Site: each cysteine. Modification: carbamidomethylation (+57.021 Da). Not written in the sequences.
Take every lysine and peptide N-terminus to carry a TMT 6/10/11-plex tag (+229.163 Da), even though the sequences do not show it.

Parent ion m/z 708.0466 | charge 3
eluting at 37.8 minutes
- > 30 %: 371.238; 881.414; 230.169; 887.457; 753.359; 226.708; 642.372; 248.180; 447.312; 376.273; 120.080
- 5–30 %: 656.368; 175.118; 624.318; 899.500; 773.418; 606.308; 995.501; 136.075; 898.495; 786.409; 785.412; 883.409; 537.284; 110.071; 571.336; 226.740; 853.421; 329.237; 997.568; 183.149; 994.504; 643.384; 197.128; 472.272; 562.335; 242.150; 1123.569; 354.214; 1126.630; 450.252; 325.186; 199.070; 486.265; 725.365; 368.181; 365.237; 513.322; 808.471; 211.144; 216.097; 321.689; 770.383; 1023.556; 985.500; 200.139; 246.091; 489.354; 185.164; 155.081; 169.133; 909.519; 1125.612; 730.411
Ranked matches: {"NQVAM(ox)NPVNTVFDAK": 0.70, "NQVAMNP(ox)VNTVFDAK": 0.30}
Neutral mass: 2121.118 Da
Labelled peaks (best match):
- 376.273: y1 +K
- 447.312: y2 +A
- 562.335: y3 +D
- 808.471: y5 +VF
- 909.519: y6 +T
- 1023.556: y7 +N
- 472.272: b2 +NQ
- 571.336: b3 +V
- 642.372: b4 +A
- 120.080: imm F
- 230.169: cleaved tag
- 643.384: b4 isotope
Further peaks fit a co-eluting peptide: GYSSEQIQVLEGLDPVR, 3+, precursor 707.04. Ions: y1 175.118, y3 371.238, b2 450.252, y4 486.265, b3 537.284, b4 624.318, y6 656.368, b5 753.359, y7 785.412, b6 881.414, y8 898.495, b7 994.504, y9 997.568, y10 1125.612

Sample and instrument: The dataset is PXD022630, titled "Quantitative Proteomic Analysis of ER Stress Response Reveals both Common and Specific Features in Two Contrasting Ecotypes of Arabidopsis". Organism of origin: Arabidopsis thaliana. Whole 9-day-old seedlings treated 12 h with 5 µg/mL tunicamycin or untreated; urea lysis, TCA precipitation, trypsin digestion, TMT labelling, high-pH reverse-phase fractionation, nanoLC-MS/MS on Q Exactive Plus. The proteins had been digested by trypsin. Fragment ions were generated by HCD.